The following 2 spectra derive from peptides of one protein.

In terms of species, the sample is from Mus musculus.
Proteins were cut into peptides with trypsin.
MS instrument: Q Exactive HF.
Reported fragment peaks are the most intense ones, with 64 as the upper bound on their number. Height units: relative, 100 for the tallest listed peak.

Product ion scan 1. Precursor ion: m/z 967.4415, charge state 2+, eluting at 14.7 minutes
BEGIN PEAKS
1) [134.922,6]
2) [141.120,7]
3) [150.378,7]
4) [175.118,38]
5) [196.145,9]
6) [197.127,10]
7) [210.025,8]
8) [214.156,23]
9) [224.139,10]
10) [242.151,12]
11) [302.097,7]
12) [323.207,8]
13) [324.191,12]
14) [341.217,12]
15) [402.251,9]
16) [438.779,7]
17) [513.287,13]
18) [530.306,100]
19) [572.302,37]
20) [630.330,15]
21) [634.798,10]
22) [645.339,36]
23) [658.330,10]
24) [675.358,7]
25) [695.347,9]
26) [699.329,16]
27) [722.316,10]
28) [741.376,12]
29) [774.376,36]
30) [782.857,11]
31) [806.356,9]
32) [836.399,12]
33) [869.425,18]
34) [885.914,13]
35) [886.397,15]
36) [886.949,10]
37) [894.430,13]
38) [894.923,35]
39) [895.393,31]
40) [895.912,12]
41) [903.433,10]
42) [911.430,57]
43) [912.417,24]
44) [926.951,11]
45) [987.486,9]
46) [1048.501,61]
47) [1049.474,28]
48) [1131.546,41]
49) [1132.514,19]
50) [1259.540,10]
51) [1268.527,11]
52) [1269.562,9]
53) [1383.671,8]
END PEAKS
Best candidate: QLVM[+15.9949]NHM[+15.9949]HHEDQQVR [99%]
Peaks accounted for: y4 at 530.306 | y8 at 1048.501 | y7 at 911.430 | y1 at 175.118 | y6 at 774.376 | y5 at 645.339 | a2 at 214.156 | b7 at 886.397 | y4-NH3 at 513.287 | b2 at 242.151 | b3-NH3 at 324.191 | b3 at 341.217 | b6-NH3 at 722.316 | b2-H2O at 224.139 | y3 at 402.251 | b3-H2O at 323.207 | b6-CH4SO at 675.358

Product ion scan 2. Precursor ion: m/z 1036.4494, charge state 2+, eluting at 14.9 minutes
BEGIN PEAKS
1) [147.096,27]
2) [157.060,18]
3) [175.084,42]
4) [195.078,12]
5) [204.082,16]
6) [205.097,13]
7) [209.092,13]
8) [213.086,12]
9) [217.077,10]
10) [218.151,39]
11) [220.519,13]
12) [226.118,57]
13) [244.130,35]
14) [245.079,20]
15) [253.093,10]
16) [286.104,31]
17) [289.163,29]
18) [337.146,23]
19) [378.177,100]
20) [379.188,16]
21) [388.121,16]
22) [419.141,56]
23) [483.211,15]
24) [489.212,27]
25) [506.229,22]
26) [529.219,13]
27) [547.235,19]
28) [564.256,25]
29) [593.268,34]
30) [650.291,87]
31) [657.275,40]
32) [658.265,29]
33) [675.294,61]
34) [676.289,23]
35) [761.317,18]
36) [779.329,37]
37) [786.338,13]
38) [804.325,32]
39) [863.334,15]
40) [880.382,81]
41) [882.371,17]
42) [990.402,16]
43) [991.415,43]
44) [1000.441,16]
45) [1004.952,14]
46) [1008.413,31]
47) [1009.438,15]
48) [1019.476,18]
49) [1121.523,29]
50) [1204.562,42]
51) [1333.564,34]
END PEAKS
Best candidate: SSEDKQEM[+15.9949]LQTEGSQC[+57.0215]AK [99%]
Peaks accounted for: y3 at 378.177 | y6 at 650.291 | y8 at 880.382 | b6 at 675.294 | b4 at 419.141 | y9-NH3 at 991.415 | y11-CH4SO at 1204.562 | b6-H2O at 657.275 | y2 at 218.151 | y7 at 779.329 | int. DK at 244.130 | y5 at 593.268 | b7 at 804.325 | b3-H2O at 286.104 | b6-NH3 at 658.265 | y10 at 1121.523 | y4-NH3 at 489.212 | y4 at 506.229 | b5 at 547.235 | y7-H2O at 761.317 | b2-H2O at 157.060 | b7-H2O at 786.338 | b5-H2O at 529.219

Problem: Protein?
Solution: V-type proton ATPase subunit H (Atp6v1h, Q8BVE3).

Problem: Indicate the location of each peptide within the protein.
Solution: SSEDKQEMLQTEGSQCAK (58-75), QLVMNHMHHEDQQVR (435-449).

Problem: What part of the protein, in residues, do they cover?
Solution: In residues: 33 of 483, or 7%.